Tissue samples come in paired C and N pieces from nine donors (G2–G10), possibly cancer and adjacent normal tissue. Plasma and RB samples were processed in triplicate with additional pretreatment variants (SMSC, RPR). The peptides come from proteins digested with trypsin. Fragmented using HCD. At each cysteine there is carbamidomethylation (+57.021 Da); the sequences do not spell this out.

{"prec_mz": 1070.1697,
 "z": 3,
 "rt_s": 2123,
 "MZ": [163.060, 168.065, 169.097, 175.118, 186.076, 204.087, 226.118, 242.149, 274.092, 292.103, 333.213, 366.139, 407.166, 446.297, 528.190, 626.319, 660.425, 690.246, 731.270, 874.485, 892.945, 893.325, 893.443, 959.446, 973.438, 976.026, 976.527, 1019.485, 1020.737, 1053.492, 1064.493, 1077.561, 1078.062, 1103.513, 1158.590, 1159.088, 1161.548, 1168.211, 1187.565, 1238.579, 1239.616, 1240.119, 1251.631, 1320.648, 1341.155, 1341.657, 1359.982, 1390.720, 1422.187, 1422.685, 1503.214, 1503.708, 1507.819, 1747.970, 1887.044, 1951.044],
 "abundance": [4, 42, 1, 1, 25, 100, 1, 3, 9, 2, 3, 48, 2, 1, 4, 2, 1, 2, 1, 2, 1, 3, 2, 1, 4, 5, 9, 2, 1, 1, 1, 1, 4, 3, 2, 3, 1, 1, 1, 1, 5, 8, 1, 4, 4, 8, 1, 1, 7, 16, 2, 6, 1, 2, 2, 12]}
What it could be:
* LQLSNGNM[Oxidation]TLTLLSVK plus an N-glycan near 1461 Da; its composition is open, 90%
Neutral mass: 3207.487 Da
Annotated peaks: 168.065: oxonium HexNAc-2H2O, 186.076: oxonium HexNAc-H2O, 204.087: oxonium HexNAc, 242.149: b2, 333.213: y3, 366.139: oxonium HexHexNAc, 446.297: y4, 528.190: oxonium Hex2HexNAc, 660.425: y6, 874.485: Y0²⁺, 976.026: Y1²⁺, 976.527: Y1²⁺ M+1, 1077.561: Y2²⁺, 1158.590: Y3²⁺, 1159.088: Y3²⁺ M+1, 1239.616: Y4²⁺, 1240.119: Y4²⁺ M+1, 1320.648: Y5²⁺, 1747.970: Y0, 1951.044: Y1